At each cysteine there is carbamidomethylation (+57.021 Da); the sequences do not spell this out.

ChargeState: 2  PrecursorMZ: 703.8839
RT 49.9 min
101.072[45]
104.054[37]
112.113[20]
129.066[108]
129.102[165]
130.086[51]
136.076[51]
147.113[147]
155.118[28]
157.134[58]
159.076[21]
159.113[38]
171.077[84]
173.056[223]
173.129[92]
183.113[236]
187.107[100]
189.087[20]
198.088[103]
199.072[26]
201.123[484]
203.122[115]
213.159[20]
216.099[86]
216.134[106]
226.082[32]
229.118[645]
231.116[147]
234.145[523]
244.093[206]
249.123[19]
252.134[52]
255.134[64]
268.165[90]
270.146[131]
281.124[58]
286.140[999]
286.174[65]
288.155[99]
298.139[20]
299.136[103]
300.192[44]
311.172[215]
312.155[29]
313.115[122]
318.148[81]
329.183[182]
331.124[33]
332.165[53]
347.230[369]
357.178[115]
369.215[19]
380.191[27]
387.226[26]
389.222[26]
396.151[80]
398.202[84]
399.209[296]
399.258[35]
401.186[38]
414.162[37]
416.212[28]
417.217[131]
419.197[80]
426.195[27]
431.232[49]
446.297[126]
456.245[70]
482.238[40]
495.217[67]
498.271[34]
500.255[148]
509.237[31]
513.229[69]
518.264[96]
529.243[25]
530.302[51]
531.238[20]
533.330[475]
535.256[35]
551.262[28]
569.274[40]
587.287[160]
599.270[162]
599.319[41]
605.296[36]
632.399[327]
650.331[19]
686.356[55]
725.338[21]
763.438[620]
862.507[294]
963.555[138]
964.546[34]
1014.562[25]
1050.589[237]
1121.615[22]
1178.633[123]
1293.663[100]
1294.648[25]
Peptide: LDGASTVMVSVISK (99%)
Monoisotopic mass: 1405.7487 Da | Precursor error: +3.3 ppm | Share of listed intensity explained: 72% | Bonds covered: 13 of 13 | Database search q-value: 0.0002 | Precursor neutral mass: 1405.753 Da
Matched peaks: 147.113 [y1], 234.145 [y2], 347.230 [y3], 446.297 [y4], 533.330 [y5], 632.399 [y6], 763.438 [y7], 862.507 [y8], 963.555 [y9], 1050.589 [y10], 1121.615 [y11], 1293.663 [y13], 229.118 [b2], 286.140 [b3], 357.178 [b4], 129.102 [y1-H2O], 130.086 [y1-NH3], 216.134 [y2-H2O], 426.195 [b5-H2O], 201.123 [a2], 329.183 [a4], 101.072 [int(GA-CO)], 129.066 [int(GA)], 159.076 [int(AS)], 159.113 [int(VS-CO)], 171.077 [int(ST-H2O)], 173.056 [int(DG)], 187.107 [int(VS)], 189.087 [int(ST)], 198.088 [int(GAS-H2O)], 203.122 [int(VM-CO)], 213.159 [int(VI)], 216.099 [int(GAS)], 231.116 [int(VM)], 244.093 [int(DGA)], 268.165 [int(VSV-H2O)], 270.146 [int(STV-H2O)], 286.174 [int(VSV)], 288.155 [int(STV)], 300.192 [int(SVI)], 318.148 [int(MVS)], 331.124 [int(DGAS)], 332.165 [int(TVM)], 387.226 [int(SVIS)], 399.258 [int(VSVI)], 417.217 [int(VMVS)], 419.197 [int(STVM)], 431.232 [int(TVMV)], 104.054 [immonium M]

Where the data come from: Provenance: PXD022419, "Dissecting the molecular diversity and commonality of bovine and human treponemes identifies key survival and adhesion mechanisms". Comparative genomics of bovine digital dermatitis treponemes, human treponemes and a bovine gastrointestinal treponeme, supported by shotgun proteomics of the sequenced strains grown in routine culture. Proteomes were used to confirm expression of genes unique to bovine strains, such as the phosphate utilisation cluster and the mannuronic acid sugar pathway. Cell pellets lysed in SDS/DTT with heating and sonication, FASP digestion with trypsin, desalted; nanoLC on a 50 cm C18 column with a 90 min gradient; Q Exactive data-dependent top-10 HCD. Sample conditions: organism: Treponema pedis; material: cell pellet. Enzyme used for proteolysis: trypsin. The data come from Q Exactive.